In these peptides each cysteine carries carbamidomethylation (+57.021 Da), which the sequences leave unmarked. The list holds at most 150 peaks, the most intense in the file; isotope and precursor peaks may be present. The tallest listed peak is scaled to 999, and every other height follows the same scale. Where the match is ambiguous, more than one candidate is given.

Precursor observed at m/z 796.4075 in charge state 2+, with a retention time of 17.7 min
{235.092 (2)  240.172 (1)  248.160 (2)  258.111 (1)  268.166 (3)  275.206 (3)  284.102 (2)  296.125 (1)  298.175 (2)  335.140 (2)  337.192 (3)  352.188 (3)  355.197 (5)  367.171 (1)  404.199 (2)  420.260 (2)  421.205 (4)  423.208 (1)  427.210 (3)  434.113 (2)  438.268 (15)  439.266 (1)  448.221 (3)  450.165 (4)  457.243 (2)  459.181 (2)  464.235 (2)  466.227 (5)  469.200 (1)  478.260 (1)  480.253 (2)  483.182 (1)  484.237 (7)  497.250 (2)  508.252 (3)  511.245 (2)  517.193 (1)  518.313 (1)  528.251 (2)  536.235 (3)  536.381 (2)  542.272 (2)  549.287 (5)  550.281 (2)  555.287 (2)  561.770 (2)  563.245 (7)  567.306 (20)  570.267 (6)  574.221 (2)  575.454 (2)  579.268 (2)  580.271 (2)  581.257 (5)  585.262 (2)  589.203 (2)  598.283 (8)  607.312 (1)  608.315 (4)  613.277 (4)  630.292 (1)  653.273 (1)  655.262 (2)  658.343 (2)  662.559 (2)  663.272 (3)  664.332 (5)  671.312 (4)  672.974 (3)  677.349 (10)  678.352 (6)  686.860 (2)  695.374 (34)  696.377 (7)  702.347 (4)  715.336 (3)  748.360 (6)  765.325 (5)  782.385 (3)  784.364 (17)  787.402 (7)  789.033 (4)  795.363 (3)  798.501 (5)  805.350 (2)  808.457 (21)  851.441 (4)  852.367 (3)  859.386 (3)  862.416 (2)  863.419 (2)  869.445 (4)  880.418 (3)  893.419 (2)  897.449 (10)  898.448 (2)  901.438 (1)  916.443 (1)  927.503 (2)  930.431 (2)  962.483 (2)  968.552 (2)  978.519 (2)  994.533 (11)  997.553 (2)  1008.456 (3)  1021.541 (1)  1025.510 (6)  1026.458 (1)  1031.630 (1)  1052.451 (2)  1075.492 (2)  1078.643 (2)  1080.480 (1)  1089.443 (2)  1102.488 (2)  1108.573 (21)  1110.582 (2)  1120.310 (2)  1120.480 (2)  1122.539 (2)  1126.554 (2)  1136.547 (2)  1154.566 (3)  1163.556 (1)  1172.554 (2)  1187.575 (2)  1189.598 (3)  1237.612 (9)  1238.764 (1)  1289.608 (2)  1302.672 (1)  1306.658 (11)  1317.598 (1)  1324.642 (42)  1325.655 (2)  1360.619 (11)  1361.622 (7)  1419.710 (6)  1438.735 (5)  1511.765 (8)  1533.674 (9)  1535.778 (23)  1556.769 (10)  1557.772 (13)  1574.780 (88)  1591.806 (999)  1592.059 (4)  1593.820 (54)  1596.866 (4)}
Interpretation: GPLSENWIQEYKK
Probability: 90%
PTMs: none
Error: -2.4 ppm
Matched intensity: 74%
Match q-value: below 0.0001
From protein: Membrane-associated phosphatidylinositol transfer protein 2 (Pitpnm2, Q6ZPQ6)
Protein positions: 170-182
Precursor neutral mass: 1590.800 Da
Order taken from the database: G1-L3
Peak identities:
a_3	240.172
b_3	268.166
y_2	275.206
b_4-H2O	337.192
b_4	355.197
y_3-H2O	420.260
y_3	438.268
b_5-H2O	466.227
b_5	484.237
y_4-NH3	550.281
y_4	567.306
b_6-NH3	581.257
b_6	598.283
y_5-H2O	677.349
y_5-H2O iso1	678.352
y_5	695.374
y_5 iso1	696.377
b_7	784.364
parent-H2O²⁺	787.402
y_6	808.457
a_8	869.445
b_8-NH3	880.418
b_8	897.449
b_8 iso1	898.448
y_7	994.533
b_9-NH3	1008.456
b_9	1025.510
y_8	1108.573
a_10	1126.554
b_10-H2O	1136.547
b_10	1154.566
y_9	1237.612
a_11	1289.608
y_10-H2O	1306.658
b_11	1317.598
y_10	1324.642
y_10 iso1	1325.655
y_11-H2O	1419.710
parent	1591.806

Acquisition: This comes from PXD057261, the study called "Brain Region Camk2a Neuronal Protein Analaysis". The sample analysed here came from Mus musculus. Recorded for this sample: extract: BONCAT-labelled protein enrichment (DBCO beads). The peptides result from digestion with trypsin. Instrument = timsTOF Pro.